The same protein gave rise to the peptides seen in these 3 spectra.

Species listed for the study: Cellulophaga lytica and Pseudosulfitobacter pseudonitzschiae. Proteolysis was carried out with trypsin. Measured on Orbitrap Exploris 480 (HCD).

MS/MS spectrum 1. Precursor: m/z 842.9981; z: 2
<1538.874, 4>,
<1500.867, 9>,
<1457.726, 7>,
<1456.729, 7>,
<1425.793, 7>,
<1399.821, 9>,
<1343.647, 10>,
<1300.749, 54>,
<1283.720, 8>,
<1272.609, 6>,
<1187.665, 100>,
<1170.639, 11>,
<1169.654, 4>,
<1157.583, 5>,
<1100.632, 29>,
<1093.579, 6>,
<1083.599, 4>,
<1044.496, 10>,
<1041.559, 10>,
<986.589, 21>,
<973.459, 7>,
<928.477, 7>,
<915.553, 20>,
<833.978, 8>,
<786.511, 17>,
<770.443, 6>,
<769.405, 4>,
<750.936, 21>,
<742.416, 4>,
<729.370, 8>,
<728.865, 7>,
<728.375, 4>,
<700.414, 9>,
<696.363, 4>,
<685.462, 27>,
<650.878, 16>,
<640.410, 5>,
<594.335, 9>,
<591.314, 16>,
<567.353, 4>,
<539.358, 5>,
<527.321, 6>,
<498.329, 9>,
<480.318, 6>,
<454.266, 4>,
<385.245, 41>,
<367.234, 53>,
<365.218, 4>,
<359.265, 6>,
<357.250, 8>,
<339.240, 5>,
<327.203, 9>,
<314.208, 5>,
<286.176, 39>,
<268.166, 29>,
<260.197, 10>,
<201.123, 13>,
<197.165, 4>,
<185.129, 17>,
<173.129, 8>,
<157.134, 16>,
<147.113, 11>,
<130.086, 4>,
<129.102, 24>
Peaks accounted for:
| m/z | ion |
|---|---|
| 147.113 | y1 +K |
| 260.197 | y2 +L |
| 359.265 | y3 +V |
| 685.462 | y6 +PTK |
| 786.511 | y7 +T |
| 915.553 | y8 +E |
| 986.589 | y9 +A |
| 1100.632 | y10 +N |
| 1187.665 | y11 +S |
| 594.335 | y11^2 |
| 1300.749 | y12 +I |
| 650.878 | y12^2 |
| 1399.821 | y13 +V |
| 700.414 | y13^2 |
| 1500.867 | y14 +T |
| 750.936 | y14^2 |
| 185.129 | b2 +AI |
| 286.176 | b3 +T |
| 385.245 | b4 +V |
| 498.329 | b5 +I |
| 770.443 | b8 +SNA |
| 1425.793 | b14 |
| 1538.874 | b15 +L |
| 129.102 | y1-H2O |
| 130.086 | y1-NH3 |
| 1083.599 | y10-NH3 |
| 1169.654 | y11-H2O |
| 1170.639 | y11-NH3 |
| 1283.720 | y12-NH3 |
| 742.416 | y14-NH3^2 |
| 268.166 | b3-H2O |
| 367.234 | b4-H2O |
| 480.318 | b5-H2O |
| 567.353 | b6-H2O |
| 157.134 | a2 |
| 357.250 | a4 |
| 173.129 | internal TV-CO |
| 201.123 | internal TV |
| 314.208 | internal ITV |
| 327.203 | internal PTK |
| 539.358 | internal PTKVL |
Proposed sequence: AITVISNAETPTKVLK
Estimated confidence: 99%
Looks chimeric with: KVLADLAMNHPEAFK [z=2] - y3 365.218, b5 527.321, y5 591.314, y6 728.375, y8 973.459, y9 1044.496, b10 1093.579, y10 1157.583, y11 1272.609, y12 1343.647, y13 1456.729

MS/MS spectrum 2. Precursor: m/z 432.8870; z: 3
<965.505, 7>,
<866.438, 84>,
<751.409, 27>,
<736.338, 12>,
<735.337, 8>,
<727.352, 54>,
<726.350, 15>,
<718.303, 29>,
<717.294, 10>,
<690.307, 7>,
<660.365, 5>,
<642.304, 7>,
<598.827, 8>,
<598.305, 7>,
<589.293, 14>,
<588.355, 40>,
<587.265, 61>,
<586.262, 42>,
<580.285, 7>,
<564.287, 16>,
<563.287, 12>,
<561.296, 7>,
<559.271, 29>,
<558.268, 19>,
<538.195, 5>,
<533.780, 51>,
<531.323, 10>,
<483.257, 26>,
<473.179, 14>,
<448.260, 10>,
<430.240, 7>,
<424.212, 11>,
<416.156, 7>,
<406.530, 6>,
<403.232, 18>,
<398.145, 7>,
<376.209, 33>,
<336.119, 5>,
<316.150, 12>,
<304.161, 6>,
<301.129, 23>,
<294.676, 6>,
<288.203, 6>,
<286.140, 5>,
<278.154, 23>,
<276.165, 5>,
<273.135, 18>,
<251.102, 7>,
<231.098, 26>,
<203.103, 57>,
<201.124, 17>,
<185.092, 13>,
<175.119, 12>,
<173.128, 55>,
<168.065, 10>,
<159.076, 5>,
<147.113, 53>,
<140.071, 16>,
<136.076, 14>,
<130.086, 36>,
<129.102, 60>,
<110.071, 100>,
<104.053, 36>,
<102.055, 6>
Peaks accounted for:
| m/z | ion |
|---|---|
| 175.119 | y1 +R |
| 304.161 | y2 +E |
| 403.232 | y3 +V |
| 531.323 | y4 +K |
| 294.676 | y5^2 +G |
| 751.409 | y6 +Y |
| 376.209 | y6^2 |
| 866.438 | y7 +D |
| 965.505 | y8 +V |
| 483.257 | y8^2 |
| 533.780 | y9^2 +T |
| 598.305 | y10^2 +E |
| 231.098 | b2 +TE |
| 589.293 | y10-H2O^2 |
| 203.103 | a2 |
| 316.150 | internal TVD |
| 336.119 | internal DYG |
| 102.055 | immonium E |
| 136.076 | immonium Y |
Proposed sequence: TETVDYGKVER
Estimated confidence: 99%
Looks chimeric with: HYDGLMK [z=2] - y1 147.113, y2 278.154, b2 301.129, b3 416.156, y4 448.260, b4 473.179, y5 563.287, b5 586.262, y6 726.350

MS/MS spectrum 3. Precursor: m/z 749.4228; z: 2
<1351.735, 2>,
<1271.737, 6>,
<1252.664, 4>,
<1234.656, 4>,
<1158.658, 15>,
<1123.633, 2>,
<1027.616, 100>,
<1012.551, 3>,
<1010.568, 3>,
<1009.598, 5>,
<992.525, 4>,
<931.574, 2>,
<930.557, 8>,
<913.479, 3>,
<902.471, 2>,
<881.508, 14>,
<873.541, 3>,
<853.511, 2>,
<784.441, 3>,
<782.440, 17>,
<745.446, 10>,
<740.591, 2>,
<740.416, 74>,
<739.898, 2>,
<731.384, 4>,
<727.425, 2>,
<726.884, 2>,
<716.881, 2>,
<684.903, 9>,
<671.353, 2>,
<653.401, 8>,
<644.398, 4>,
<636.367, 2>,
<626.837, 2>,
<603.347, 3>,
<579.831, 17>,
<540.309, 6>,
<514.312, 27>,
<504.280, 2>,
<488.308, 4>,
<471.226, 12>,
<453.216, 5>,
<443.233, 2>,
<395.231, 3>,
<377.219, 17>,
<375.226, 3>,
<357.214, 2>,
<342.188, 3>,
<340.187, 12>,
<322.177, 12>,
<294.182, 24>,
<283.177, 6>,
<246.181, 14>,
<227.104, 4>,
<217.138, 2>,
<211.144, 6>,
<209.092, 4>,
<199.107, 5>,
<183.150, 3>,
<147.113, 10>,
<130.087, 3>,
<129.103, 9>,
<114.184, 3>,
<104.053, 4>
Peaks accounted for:
| m/z | ion |
|---|---|
| 147.113 | y1 +K |
| 246.181 | y2 +V |
| 375.226 | y3 +E |
| 488.308 | y4 +I |
| 644.398 | y6 +GV |
| 745.446 | y7 +T |
| 873.541 | y8 +K |
| 930.557 | y9 +G |
| 1027.616 | y10 +P |
| 514.312 | y10^2 |
| 1158.658 | y11 +M |
| 579.831 | y11^2 |
| 1271.737 | y12 +I |
| 636.367 | y12^2 |
| 684.903 | y13^2 +P |
| 227.104 | b2 +EP |
| 340.187 | b3 +I |
| 471.226 | b4 +M |
| 1123.633 | b11 |
| 1252.664 | b12 +E |
| 626.837 | b12^2 |
| 1351.735 | b13 +V |
| 129.103 | y1-H2O |
| 130.087 | y1-NH3 |
| 357.214 | y3-H2O |
| 1009.598 | y10-H2O |
| 209.092 | b2-H2O |
| 322.177 | b3-H2O |
| 453.216 | b4-H2O |
| 992.525 | b10-H2O |
| 1234.656 | b12-H2O |
| 199.107 | a2 |
| 443.233 | a4 |
| 740.416 | prec-H2O^2 |
| 183.150 | internal PI-CO |
| 211.144 | internal PI |
| 283.177 | internal PGK |
| 104.053 | immonium M |
Proposed sequence: EPIMPGKTGVIEVK
Estimated confidence: 99%

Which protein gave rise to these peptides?
DUF1573 domain-containing protein (Celly_0580, F0RAM2, Cellulophaga lytica).

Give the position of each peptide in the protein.
TETVDYGKVER (31-41), EPIMPGKTGVIEVK (78-91), AITVISNAETPTKVLK (104-119).

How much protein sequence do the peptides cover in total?
Of the 132 residues in the protein, the peptides cover 41, or 31%.